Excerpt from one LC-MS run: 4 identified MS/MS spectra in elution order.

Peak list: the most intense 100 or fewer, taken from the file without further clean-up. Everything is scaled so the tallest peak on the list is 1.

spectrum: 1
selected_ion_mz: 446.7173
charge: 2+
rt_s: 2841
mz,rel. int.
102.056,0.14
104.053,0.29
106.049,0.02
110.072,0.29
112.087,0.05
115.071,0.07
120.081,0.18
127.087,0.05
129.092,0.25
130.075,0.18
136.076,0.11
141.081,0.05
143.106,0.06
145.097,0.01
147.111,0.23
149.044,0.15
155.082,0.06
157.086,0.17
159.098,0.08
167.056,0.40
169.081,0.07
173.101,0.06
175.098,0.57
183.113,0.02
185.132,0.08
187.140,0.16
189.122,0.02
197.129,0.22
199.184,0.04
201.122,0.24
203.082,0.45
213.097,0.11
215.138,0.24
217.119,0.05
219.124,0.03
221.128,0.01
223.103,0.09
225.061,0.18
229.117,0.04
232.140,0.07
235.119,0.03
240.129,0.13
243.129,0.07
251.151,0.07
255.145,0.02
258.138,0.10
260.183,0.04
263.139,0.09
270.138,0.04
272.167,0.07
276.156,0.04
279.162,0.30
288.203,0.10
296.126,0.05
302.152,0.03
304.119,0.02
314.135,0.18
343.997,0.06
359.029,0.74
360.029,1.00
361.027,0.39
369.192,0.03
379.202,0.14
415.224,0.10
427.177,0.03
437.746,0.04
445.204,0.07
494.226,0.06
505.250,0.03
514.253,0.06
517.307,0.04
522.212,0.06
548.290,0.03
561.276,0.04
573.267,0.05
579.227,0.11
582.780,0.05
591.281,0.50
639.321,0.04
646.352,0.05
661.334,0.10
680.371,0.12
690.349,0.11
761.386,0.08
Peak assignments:
* 147.111 = y1 +K
* 379.202 = y3 +TM
* 494.226 = y4 +D
* 591.281 = y5 +P
* 690.349 = y6 +V
* 761.386 = y7 +A
* 203.082 = b2 +MA
* 302.152 = b3 +V
* 573.267 = y5-H2O
* 104.053 = imm(M)
Leading candidate: MAVPDTMK
Reliability: 99%
Also possible: n/a
Modifications: none
Matched intensity: 17%
Backbone bonds with an ion: 6 of 7
Order not shown by the fragments: T6-M7

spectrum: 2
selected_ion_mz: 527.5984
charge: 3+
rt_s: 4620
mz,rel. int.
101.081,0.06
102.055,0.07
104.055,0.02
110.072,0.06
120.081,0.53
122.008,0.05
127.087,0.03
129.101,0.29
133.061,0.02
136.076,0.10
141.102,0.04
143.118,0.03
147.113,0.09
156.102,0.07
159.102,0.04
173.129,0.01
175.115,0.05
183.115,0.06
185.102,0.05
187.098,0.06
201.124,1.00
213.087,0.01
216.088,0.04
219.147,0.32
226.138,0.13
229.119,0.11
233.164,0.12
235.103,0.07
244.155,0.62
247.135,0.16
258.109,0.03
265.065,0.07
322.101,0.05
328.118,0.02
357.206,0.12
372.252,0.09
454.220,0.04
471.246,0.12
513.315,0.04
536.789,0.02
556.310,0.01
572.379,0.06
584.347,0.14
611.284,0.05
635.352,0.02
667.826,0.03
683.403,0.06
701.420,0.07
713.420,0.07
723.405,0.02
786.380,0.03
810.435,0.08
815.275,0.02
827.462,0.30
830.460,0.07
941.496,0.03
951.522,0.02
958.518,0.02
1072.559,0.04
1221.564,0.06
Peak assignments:
* 147.113 = y1 +K
* 572.379 = y5
* 701.420 = y6 +E
* 830.460 = y7 +E
* 958.518 = y8 +Q
* 1072.559 = y9 +N
* 536.789 = y9^2+
* 1221.564 = y10 +C[+45.9877]
* 611.284 = y10^2+
* 667.826 = y11^2+ +I
* 129.101 = y1-H2O
* 683.403 = y6-H2O
* 941.496 = y8-NH3
* 471.246 = y8-NH3^2+
* 219.147 = a2
* 102.055 = imm(E)
* 120.081 = imm(F)
Leading candidate: VFIC[+45.9877]NQEESIKPK
Reliability: 99%
Also possible: n/a
Modifications: methylthio (MMTS) blocking on C4
Matched intensity: 32%
Backbone bonds with an ion: 8 of 12
Order not shown by the fragments: V1-F2, S9-P12

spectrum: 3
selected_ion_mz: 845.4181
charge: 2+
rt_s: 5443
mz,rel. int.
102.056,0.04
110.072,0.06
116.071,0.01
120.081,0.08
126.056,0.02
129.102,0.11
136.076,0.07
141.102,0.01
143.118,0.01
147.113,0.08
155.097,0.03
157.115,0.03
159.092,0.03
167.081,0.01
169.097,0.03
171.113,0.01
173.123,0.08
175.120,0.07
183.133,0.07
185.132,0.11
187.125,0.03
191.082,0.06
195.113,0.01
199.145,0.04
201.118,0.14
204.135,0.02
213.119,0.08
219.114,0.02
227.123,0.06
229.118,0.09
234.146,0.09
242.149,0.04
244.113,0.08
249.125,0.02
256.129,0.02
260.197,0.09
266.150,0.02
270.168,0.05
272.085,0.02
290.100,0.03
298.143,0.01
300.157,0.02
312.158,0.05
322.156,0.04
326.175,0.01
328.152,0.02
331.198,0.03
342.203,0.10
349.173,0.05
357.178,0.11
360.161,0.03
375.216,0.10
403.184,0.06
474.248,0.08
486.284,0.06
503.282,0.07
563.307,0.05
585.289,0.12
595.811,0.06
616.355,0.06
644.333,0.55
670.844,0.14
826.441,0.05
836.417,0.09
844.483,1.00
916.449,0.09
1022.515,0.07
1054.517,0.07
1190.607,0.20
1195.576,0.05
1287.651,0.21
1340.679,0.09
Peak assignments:
* 147.113 = y1 +K
* 234.146 = y2 +S
* 349.173 = y3 +D
* 563.307 = y5 +TL
* 836.417 = y7 +SW
* 1022.515 = y9 +SV
* 1190.607 = y11 +PA
* 595.811 = y11^2+
* 1287.651 = y12 +P
* 644.333 = y12^2+
* 403.184 = b4
* 129.102 = y1-H2O
* 256.129 = internal PAS
* 266.150 = internal PPA
* 290.100 = internal SSD
* 159.092 = imm(W)
Leading candidate: ISSDPPASVSWTLDSK
Reliability: 99%
Also possible: n/a
Modifications: none
Matched intensity: 30%
Backbone bonds with an ion: 8 of 15
Order not shown by the fragments: I1-D4, P6-A7, S8-V9, S10-W11, T12-L13

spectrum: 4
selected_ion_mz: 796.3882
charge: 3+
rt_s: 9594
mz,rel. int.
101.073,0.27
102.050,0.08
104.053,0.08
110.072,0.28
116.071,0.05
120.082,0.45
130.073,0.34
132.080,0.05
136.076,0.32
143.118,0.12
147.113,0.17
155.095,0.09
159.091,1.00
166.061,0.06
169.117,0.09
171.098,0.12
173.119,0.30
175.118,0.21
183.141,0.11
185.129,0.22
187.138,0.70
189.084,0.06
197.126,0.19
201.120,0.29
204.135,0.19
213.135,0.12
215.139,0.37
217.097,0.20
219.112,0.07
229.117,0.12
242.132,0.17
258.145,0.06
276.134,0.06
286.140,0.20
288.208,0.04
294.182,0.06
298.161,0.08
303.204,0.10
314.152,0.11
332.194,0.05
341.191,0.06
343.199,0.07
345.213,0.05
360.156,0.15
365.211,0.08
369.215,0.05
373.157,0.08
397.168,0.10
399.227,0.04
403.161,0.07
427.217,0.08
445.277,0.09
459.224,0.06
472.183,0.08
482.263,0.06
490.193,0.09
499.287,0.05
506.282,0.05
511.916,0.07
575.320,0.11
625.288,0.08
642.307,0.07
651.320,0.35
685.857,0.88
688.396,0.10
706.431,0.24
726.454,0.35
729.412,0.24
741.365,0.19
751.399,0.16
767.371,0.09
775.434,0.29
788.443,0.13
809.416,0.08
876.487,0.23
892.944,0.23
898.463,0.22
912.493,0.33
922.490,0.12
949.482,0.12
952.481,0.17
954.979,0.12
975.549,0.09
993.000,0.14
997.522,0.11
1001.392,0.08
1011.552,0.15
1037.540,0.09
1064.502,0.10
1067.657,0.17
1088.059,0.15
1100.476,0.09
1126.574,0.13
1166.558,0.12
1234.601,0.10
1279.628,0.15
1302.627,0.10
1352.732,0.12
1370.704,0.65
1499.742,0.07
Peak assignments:
* 175.118 = y1 +R
* 288.208 = y2 +L
* 575.320 = y5 +SEA
* 688.396 = y6 +L
* 775.434 = y7 +S
* 912.493 = y8 +H
* 1011.552 = y9 +V
* 506.282 = y9^2+
* 1126.574 = y10 +D
* 1370.704 = y12 +PF
* 685.857 = y12^2+
* 1499.742 = y13 +E
* 892.944 = y16^2+ +GDL
* 949.482 = y17^2+ +L
* 993.000 = y18^2+ +S
* 403.161 = b3 +TDW
* 490.193 = b4 +S
* 741.365 = y13-H2O^2+
* 472.183 = b4-H2O
* 189.084 = a2
* 258.145 = internal SLG
* 286.140 = internal LGD
* 360.156 = internal PFD
* 459.224 = internal PFDV
* 110.072 = imm(H)
* 120.082 = imm(F)
* 159.091 = imm(W)
Leading candidate: TDWSLGDLEPFDVHSLSEALR
Reliability: 99%
Also possible: n/a
Modifications: none
Matched intensity: 37%
Backbone bonds with an ion: 13 of 20
Order not shown by the fragments: T1-W3, G6-L8, P10-F11, S17-A19

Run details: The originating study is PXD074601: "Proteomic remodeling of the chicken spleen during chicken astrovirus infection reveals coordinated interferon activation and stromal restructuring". This sample is of Gallus gallus origin. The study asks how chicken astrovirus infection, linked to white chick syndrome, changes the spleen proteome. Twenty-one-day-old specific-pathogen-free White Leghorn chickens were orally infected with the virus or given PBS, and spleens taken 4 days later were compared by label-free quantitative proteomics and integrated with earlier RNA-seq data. Sample details: strain: specific-pathogen-free White Leghorn; material: spleen; time: 4 days post-infection. The proteins had been digested by trypsin. Instrument | Q Exactive.